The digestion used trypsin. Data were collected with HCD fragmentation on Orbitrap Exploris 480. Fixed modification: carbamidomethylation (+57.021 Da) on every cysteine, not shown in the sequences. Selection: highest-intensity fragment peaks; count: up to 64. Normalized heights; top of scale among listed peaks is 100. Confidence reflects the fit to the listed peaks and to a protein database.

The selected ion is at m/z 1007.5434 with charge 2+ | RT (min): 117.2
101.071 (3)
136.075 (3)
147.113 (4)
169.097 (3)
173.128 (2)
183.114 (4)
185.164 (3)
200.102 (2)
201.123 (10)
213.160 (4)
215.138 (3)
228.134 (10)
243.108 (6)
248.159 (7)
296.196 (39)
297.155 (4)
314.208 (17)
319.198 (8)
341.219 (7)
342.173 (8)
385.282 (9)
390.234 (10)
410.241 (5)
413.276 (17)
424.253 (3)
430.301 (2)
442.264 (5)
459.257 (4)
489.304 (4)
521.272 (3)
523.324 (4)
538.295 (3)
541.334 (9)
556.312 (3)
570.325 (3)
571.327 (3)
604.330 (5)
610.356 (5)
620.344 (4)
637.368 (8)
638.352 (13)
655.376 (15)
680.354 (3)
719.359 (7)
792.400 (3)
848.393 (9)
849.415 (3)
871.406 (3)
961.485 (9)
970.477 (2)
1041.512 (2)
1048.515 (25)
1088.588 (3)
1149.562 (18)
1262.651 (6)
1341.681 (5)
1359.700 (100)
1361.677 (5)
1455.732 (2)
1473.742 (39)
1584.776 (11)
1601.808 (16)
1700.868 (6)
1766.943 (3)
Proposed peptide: VTIVQNPLTSLEDDVAATK - very high, 99%
Error: +4.6 ppm; Share of listed intensity explained: 86%; Bonds covered: 17 of 18; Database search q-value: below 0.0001; Order not fixed by the main ion series: V1-T2
Assigned peaks:
101.071 (3) = imm(Q)
136.075 (3) = unknown
147.113 (4) = y1
169.097 (3) = unknown
173.128 (2) = a2
183.114 (4) = b2-H2O
185.164 (3) = IV-CO internal
200.102 (2) = unknown
201.123 (10) = b2
213.160 (4) = IV internal
215.138 (3) = TI internal
228.134 (10) = VQ internal
243.108 (6) = QN internal
248.159 (7) = y2
296.196 (39) = b3-H2O
297.155 (4) = unknown
314.208 (17) = b3
319.198 (8) = y3
341.219 (7) = IVQ internal
342.173 (8) = unknown
385.282 (9) = a4
390.234 (10) = y4
410.241 (5) = unknown
413.276 (17) = b4
424.253 (3) = unknown
430.301 (2) = unknown
442.264 (5) = TIVQ internal
459.257 (4) = unknown
489.304 (4) = y5
521.272 (3) = unknown
523.324 (4) = b5-H2O
538.295 (3) = unknown
541.334 (9) = b5
556.312 (3) = unknown
570.325 (3) = unknown
571.327 (3) = unknown
604.330 (5) = y6
610.356 (5) = unknown
620.344 (4) = unknown
637.368 (8) = b6-H2O
638.352 (13) = b6-NH3
655.376 (15) = b6
680.354 (3) = y13++
719.359 (7) = y7
792.400 (3) = y15-H2O++
848.393 (9) = y8
849.415 (3) = unknown
871.406 (3) = unknown
961.485 (9) = y9
970.477 (2) = unknown
1041.512 (2) = unknown
1048.515 (25) = y10
1088.588 (3) = unknown
1149.562 (18) = y11
1262.651 (6) = y12
1341.681 (5) = y13-H2O
1359.700 (100) = y13
1361.677 (5) = unknown
1455.732 (2) = y14-H2O
1473.742 (39) = y14
1584.776 (11) = y15-NH3
1601.808 (16) = y15
1700.868 (6) = y16
1766.943 (3) = unknown